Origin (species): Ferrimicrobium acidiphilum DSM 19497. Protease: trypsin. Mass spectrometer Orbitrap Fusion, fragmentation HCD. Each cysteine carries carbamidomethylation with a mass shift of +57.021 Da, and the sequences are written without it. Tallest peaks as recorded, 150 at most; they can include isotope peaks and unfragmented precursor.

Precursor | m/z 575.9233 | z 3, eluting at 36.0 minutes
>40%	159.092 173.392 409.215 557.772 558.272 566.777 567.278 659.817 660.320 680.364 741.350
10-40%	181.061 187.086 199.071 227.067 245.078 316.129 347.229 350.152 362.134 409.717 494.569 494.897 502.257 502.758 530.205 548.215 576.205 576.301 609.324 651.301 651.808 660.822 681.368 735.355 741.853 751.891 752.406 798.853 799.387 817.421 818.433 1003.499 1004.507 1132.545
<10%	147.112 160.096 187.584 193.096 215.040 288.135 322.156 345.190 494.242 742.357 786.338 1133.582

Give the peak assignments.
m/z 147.112: y1+ +K
m/z 347.229: y3+ +TV
m/z 609.324: y5+ +FD
m/z 680.364: y6+ +A
m/z 817.421: y7+ +H
m/z 409.215: y7++
m/z 1003.499: y8+ +W
m/z 502.257: y8++
m/z 1132.545: y9+ +E
m/z 566.777: y9++
m/z 659.817: y10++ +W
m/z 741.350: y11++ +Y
m/z 494.569: y11+++
m/z 798.853: y12++ +D
m/z 245.078: b2+ +ED
m/z 557.772: y9-H2O++
m/z 651.301: y10-NH3++
m/z 227.067: b2-H2O+
m/z 288.135: WE-CO internal
m/z 316.129: WE internal
m/z 322.156: YW-CO internal
m/z 350.152: YW internal
m/z 159.092: immonium W
m/z 160.096: immonium W isotope
m/z 409.717: y7++ isotope
m/z 502.758: y8++ isotope
m/z 558.272: y9-H2O++ isotope
m/z 567.278: y9++ isotope
m/z 651.808: y10-NH3++ isotope
m/z 660.320: y10++ isotope
m/z 660.822: y10++ 2nd isotope
m/z 681.368: y6+ isotope
m/z 741.853: y11++ isotope
m/z 742.357: y11++ 2nd isotope
m/z 1004.507: y8+ isotope

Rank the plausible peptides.
EDYWEWHAFDTVK
Est. probability: 99%
Could also be: none